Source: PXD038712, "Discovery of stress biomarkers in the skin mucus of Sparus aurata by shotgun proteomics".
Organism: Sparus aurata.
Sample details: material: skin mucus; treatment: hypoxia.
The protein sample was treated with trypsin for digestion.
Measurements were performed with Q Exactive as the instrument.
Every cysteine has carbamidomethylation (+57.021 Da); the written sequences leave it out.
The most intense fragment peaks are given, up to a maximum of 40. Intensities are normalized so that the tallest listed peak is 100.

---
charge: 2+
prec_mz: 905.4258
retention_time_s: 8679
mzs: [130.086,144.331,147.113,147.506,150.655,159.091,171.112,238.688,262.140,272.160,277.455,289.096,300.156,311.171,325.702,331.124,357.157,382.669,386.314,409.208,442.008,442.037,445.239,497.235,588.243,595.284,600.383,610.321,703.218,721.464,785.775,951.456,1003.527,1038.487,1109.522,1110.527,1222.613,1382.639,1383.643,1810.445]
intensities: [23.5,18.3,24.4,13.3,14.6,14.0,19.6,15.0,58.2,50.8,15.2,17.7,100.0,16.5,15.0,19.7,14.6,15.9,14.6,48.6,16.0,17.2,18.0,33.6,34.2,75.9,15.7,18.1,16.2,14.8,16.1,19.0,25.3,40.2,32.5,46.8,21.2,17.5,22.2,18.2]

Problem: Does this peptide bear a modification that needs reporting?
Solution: Yes, modified as follows: acetylation on the N-terminus.

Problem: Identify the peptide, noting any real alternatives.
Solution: [Acetyl]-SGLQCLASENIWFDK [0.99]

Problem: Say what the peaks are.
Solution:
y1-NH3	130.086
y1	147.113
imm. W	159.091
internal-GL	171.112
y2	262.140
a3	272.160
internal-QC	289.096
b3	300.156
internal-SEN	331.124
y3	409.208
b5	588.243
y4	595.284
y7	951.456
y8	1038.487
y9	1109.522
y10	1222.613
y11	1382.639
b12-H2O	1383.643

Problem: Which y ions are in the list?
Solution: y1, y2, y3, y4, y7, y8, y9, y10 and y11.

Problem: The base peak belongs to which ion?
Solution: m/z 300.156 is labelled b3, which refers to the first 3 residues (SGL), charge 1+.